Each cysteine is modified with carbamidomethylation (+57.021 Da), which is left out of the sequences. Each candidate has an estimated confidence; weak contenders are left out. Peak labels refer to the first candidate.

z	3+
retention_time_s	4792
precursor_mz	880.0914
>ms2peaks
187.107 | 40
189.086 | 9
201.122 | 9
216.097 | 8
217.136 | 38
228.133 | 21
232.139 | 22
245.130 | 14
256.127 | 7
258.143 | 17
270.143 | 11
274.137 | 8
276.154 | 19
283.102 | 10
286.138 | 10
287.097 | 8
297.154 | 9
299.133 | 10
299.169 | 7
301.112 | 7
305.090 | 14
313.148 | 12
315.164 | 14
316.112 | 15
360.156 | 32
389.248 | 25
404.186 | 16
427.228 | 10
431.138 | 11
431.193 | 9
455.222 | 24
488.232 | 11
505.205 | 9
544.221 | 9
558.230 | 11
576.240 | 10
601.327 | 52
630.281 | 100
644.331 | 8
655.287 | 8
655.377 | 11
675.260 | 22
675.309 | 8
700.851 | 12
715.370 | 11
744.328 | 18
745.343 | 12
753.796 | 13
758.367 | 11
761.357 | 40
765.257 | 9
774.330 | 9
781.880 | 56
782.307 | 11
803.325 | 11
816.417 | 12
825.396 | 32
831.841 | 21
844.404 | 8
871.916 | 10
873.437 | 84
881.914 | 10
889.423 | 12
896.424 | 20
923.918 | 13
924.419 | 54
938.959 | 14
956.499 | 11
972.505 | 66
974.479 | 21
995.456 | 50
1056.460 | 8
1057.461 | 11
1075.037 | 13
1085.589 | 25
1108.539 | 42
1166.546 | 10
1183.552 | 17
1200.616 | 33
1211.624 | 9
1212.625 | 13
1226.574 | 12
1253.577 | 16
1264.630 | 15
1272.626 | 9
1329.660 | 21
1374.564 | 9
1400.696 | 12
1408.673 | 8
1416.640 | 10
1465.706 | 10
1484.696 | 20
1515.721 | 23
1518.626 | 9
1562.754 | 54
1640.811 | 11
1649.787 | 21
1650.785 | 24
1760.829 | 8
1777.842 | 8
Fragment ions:
mz,ion
187.11,b2
256.13,b3-18
274.14,b3
297.15,int(VQS-18)
299.13,int(SPGG)
299.17,int(AVQ)
305.09,int(SGC)
313.15,b4-18
315.16,int(VQS)
389.25,y4
455.22,int(PDGGK)
601.33,y6
744.33,b8-18
761.36,y7
781.88,y16^2+
825.40,y17^2+
889.42,y18^2+
924.42,y8
938.96,y19^2+
974.48,y20^2+
995.46,y9
1108.54,y10
1226.57,y25^2+
1264.63,y12
1408.67,y14
1465.71,y15
1562.75,y16
1649.79,y17
1650.79,y17 13C
1760.83,y18-17
1777.84,y18
Putative IDs: {"SVSGCSLAVQSPGGSGVLAYCPDGGKK": "near certain"}
Calculated monoisotopic mass: 2637.2527 Da | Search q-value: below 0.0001 | Protein: Aldehyde dehydrogenase 16 family, member A1 (aldh16a1, A0A671X9Q7) | Protein positions: 527-553

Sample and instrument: The material is from Sparus aurata. Conditions of this sample: material: skin mucus; treatment: hypoxia. The sample was digested using trypsin. Spectra were acquired on Q Exactive.